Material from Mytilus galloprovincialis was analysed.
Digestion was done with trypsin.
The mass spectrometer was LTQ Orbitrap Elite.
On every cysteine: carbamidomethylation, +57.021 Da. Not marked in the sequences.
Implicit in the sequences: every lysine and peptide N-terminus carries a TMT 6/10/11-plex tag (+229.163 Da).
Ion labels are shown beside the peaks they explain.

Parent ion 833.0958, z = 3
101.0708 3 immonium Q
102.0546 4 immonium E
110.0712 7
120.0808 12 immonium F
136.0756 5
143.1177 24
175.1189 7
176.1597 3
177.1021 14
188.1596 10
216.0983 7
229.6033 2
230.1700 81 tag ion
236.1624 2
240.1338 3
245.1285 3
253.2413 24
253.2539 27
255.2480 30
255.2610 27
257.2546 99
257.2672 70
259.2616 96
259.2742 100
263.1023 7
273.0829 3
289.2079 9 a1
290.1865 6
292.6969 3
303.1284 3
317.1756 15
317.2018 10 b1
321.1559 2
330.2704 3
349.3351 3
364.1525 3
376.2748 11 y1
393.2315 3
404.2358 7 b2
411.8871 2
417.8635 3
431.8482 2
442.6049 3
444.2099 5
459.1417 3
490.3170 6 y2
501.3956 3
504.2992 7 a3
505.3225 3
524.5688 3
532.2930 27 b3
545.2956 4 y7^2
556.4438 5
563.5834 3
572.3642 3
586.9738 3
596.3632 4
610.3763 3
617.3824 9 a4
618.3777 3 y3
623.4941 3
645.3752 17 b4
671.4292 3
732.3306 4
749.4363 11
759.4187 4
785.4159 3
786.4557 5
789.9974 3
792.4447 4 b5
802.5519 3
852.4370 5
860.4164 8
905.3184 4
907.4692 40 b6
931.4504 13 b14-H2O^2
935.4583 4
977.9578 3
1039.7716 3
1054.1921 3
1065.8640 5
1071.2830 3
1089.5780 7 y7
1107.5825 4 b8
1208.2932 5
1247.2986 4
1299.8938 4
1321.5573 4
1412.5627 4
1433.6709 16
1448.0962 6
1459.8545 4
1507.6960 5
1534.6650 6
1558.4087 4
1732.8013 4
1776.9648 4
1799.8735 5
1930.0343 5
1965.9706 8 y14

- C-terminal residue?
  Lysine (K)

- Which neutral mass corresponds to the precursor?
  By the relation M = (m/z − 1.00728) × 3, M is 2496.266 Da.

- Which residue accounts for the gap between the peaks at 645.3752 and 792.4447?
  The observed gap, 147.0695, agrees with the residue mass of phenylalanine (F), 147.0684.

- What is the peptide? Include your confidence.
  SSQIFDLSWDAERDQNK, confident, 99%

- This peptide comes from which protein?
  VWFD domain-containing protein (MGAL_10B086551, A0A8B6HLW0), residues 301 to 317 (not unique: other genes encoding it, 1).

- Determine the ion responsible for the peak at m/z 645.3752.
  At m/z 645.3752 the ion is b4, which denotes the first 4 residues (SSQI), charge 1+.